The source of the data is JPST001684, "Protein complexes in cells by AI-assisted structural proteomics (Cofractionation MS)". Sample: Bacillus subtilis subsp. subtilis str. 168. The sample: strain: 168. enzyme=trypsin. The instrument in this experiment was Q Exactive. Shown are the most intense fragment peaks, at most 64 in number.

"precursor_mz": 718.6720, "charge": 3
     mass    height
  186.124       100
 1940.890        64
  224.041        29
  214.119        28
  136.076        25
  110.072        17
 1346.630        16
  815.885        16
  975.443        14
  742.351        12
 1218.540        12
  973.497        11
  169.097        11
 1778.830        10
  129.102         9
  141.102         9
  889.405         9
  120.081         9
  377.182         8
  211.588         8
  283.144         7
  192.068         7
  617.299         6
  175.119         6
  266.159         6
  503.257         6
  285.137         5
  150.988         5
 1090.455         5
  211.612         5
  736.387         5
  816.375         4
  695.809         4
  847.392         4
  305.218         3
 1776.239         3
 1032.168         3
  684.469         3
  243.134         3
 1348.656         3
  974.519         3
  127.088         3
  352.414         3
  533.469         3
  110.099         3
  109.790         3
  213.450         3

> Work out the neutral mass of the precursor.
2152.994 Da; that is (m/z − 1.00728) times 3.

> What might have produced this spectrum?
1) NVYFFHKQDQETNEQAR, probability 99%

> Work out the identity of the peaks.
H immonium at 110.07 | F immonium at 120.08 | Y immonium at 136.08 | y1 at 175.12 | a2 at 186.12 | b2 at 214.12 | int FH at 285.14 | b3 at 377.18 | y4 at 503.26 | y5 at 617.30 | y12^2+ at 742.35 | y13^2+ at 815.89 | y7 at 847.39 | y8 at 975.44 | y10 at 1218.54 | y11 at 1346.63 | y15 at 1940.89

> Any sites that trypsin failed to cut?
The sequence shows 1: after K7.